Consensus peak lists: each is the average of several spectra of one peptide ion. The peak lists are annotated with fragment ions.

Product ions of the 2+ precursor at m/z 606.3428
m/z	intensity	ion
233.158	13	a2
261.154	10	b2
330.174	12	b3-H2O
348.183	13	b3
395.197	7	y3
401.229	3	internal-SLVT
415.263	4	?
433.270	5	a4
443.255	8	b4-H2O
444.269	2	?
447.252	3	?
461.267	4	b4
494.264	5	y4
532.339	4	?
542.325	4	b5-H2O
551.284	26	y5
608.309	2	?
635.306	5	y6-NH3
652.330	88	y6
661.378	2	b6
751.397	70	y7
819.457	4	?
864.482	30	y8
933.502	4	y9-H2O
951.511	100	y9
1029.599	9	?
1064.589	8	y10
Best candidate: FLSLVTGVGYR [secure]
Modified residues: none; Order not fixed by the main ion series: G9-R11

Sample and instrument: Material from Zea mays was analysed. Fragment ions were generated by CID.